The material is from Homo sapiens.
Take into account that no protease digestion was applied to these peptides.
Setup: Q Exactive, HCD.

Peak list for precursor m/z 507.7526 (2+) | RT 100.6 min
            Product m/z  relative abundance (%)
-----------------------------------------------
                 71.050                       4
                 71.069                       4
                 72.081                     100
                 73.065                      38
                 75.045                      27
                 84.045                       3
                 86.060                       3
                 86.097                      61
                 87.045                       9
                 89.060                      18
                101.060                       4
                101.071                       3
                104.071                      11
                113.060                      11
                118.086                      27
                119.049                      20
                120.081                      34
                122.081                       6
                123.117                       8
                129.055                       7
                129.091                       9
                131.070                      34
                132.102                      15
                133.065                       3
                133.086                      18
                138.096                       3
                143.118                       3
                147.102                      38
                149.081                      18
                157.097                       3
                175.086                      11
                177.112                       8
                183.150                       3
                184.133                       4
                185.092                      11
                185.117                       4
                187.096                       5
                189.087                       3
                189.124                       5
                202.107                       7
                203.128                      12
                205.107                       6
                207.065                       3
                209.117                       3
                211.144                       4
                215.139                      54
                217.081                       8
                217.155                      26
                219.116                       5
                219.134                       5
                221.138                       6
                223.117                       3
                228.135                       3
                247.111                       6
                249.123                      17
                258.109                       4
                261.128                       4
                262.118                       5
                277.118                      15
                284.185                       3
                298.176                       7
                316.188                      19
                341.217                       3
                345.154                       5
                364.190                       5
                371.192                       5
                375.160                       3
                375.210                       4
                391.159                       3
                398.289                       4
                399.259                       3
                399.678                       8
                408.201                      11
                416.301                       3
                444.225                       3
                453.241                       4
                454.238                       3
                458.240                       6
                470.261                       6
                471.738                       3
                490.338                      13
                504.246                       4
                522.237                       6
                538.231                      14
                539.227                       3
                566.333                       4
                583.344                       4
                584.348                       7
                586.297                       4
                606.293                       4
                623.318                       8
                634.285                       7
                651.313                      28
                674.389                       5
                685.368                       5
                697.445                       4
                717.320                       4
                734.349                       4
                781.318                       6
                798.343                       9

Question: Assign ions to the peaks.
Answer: {"y(1) +V": 118.086, "y(2) +V": 217.155, "y(3) +M[Oxidation]": 364.190, "b(2) +FE": 277.118, "b(4) +FN": 538.231, "b(5) +I": 651.313, "b(6) +M[Oxidation]": 798.343, "y(6)-CH4SO": 674.389, "b(5)-NH3": 634.285, "b(6)-CH4SO": 734.349, "b(6)-NH3": 781.318, "a(2)": 249.123, "a(5)": 623.318, "int(EFN)": 391.159, "int(EFNI)": 504.246, "int(FNIM[Oxidation])": 522.237, "immonium V": 72.081, "immonium E-H2O": 84.045, "immonium L/I": 86.097, "immonium F": 120.081}

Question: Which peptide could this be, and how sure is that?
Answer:
1) FEFNIM[Oxidation]VV, 99%

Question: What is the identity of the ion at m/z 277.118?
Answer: Ion b(2) is the peak at m/z 277.118: the first 2 residues (FE), charge 1+.

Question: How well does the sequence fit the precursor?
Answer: Referenced to the computed m/z of 507.7519, the error is +1.4 ppm.